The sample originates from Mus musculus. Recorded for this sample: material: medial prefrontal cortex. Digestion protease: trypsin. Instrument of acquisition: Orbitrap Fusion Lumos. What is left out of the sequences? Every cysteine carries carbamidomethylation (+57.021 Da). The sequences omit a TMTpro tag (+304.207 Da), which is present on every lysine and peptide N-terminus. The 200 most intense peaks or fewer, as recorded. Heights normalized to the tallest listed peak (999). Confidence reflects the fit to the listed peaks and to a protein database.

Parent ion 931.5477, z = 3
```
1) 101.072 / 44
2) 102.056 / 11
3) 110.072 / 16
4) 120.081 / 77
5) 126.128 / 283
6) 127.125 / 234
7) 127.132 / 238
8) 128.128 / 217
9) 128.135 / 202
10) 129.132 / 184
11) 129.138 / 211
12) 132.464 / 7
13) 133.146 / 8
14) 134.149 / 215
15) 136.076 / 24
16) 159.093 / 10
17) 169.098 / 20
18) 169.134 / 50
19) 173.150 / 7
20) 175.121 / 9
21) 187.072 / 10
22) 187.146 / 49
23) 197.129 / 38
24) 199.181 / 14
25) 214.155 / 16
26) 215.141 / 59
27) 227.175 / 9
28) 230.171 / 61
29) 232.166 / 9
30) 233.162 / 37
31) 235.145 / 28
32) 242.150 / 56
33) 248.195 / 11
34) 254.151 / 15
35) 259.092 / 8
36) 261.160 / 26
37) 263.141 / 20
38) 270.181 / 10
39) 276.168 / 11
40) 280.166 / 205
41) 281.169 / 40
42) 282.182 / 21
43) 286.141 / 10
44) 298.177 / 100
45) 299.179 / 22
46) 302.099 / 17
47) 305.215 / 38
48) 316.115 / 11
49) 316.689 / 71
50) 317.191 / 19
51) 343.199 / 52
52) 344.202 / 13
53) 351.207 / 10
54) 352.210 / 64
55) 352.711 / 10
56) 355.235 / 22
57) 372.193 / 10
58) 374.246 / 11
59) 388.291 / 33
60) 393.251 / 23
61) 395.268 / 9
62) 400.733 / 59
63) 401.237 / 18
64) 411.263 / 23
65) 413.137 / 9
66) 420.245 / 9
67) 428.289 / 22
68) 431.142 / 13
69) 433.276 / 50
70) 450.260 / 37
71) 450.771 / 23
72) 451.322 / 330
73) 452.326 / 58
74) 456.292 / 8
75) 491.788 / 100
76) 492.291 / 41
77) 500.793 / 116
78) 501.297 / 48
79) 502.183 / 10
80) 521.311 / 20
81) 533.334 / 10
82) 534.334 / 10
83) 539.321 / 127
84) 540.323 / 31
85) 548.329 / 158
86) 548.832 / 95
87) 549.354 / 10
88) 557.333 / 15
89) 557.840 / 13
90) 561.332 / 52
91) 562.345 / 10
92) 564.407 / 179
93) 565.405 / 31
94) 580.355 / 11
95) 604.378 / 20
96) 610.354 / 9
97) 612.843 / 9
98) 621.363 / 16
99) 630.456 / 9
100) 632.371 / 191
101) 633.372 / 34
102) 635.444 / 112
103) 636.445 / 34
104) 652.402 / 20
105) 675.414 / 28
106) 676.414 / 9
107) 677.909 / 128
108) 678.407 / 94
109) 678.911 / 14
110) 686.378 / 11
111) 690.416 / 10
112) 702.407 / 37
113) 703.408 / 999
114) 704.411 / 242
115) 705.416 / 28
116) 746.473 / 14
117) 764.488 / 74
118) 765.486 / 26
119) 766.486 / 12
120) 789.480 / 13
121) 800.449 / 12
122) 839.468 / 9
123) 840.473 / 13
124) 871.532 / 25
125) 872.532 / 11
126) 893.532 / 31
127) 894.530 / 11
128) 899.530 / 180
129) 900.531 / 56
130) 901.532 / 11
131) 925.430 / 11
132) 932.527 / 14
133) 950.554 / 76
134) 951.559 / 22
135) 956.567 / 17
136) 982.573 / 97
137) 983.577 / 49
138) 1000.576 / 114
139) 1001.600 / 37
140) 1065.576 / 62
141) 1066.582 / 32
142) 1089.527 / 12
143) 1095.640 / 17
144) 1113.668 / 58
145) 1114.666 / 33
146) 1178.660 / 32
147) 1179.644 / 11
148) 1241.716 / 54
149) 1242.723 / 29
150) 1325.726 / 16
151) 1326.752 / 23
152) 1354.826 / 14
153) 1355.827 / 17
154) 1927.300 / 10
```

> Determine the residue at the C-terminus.
That is lysine (K).

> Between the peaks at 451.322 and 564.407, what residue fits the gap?
Observed 113.085, residue mass 113.084, matched to leucine or isoleucine (L/I).

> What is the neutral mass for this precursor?
Taking the proton mass 1.00728 off the m/z and then multiplying by 3 gives 2791.621 Da.

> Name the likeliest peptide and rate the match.
QQAAPVTLQLLFLDGEEALK - confident

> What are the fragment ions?
imm(Q) at 101.072, imm(E) at 102.056, imm(F) at 120.081, reporter ion at 126.128, reporter ion at 127.125, reporter ion at 127.132, reporter ion at 128.128, reporter ion at 128.135, reporter ion at 129.132, reporter ion at 129.138, reporter ion at 133.146, reporter ion at 134.149, int AP at 169.098, int PV-CO at 169.134, int GE at 187.072, int TL-CO at 187.146, int PV at 197.129, int LL-CO at 199.181, int LQ-CO at 214.155, int TL at 215.141, int LL at 227.175, int LQ at 242.150, int EE at 259.092, int LF at 261.160, int PVT-H2O at 280.166, int PVT-H2O M+1 at 281.169, int LDG at 286.141, int PVT at 298.177, int PVT M+1 at 299.179, int DGE at 302.099, whole tag at 305.215, int GEE at 316.115, int TLQ at 343.199, int TLQ M+1 at 344.202, int LQL at 355.235, int LLF at 374.246, int PVTL at 411.263, int DGEE at 431.142, b1 at 433.276, y1 at 451.322, y1 M+1 at 452.326, a2 at 533.334, int PVTLQ at 539.321, int PVTLQ M+1 at 540.323, b2 at 561.332, y2 at 564.407, y2 M+1 at 565.405, a3 at 604.378, b3 at 632.371, b3 M+1 at 633.372, y3 at 635.444, y3 M+1 at 636.445, int PVTLQL at 652.402, a4 at 675.414, a4 M+1 at 676.414, b4-NH3 at 686.378, b4 at 703.408, b4 M+1 at 704.411, b4 M+2 at 705.416, y4-H2O at 746.473, y4 at 764.488, y4 M+1 at 765.486, y4 M+2 at 766.486, b5 at 800.449, y12++ at 840.473, a6 at 871.532, a6 M+1 at 872.532, y5 at 893.532, y5 M+1 at 894.530, b6 at 899.530, b6 M+1 at 900.531, b6 M+2 at 901.532, y6 at 950.554, y6 M+1 at 951.559, b7-H2O at 982.573, b7-H2O M+1 at 983.577, b7 at 1000.576, y7 at 1065.576, y7 M+1 at 1066.582, b8-H2O at 1095.640, b8 at 1113.668, b8 M+1 at 1114.666, y8 at 1178.660, b9 at 1241.716, b9 M+1 at 1242.723, y9 at 1325.726, b10 at 1354.826, b10 M+1 at 1355.827